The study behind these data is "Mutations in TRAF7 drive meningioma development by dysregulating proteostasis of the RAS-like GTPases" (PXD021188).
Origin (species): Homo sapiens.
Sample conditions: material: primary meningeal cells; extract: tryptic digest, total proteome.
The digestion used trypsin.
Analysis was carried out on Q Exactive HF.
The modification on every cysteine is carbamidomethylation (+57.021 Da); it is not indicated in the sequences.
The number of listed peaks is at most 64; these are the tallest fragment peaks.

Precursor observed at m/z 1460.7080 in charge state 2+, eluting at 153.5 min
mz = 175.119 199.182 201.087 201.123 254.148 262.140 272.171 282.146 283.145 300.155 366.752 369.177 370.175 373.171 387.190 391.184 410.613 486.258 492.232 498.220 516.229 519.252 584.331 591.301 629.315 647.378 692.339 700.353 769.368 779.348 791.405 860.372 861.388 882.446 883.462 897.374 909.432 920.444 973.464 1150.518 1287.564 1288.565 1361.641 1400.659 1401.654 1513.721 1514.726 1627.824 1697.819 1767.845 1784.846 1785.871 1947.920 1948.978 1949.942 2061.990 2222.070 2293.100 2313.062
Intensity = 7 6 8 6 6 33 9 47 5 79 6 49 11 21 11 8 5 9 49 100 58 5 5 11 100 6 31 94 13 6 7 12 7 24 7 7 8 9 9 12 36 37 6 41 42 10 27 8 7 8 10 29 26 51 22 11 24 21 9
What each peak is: y2 +DK = 262.140, y3 +E = 391.184, y4 +T = 492.232, y5 +V = 591.301, y6 +T = 692.339, y7 +V = 791.405, y8 +E = 920.444, y10 +DD = 1150.518, y11 +H = 1287.564, y12 +L = 1400.659, y13 +I = 1513.721, y17 = 1947.920, b2 +(ac)-AS = 201.087, b3 +V = 300.155, b4 +S = 387.190, b5 +E = 516.229, b6 +L = 629.315, b7 +A = 700.353, b8 +C = 860.372, b9 +I = 973.464, y3-H2O = 373.171, y16-NH3 = 1767.845, b3-H2O = 282.146, b4-H2O = 369.177, b5-H2O = 498.220, VT internal = 201.123, y11+i = 1288.565, y12+i = 1401.654
Candidate: (ac)-ASVSELACIYSALILHDDEVTVTEDK (99%)
Monoisotopic mass: 2919.4059 Da; Mass error: -1.5 ppm; Bond coverage: 19 of 25; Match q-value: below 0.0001; Source protein: Large ribosomal subunit protein P1 (RPLP1, P05386); Taxon: Homo sapiens; Neutral mass: 2919.401 Da; Residues whose order the peaks leave open: A1-S2, Y10-L13, D25-K26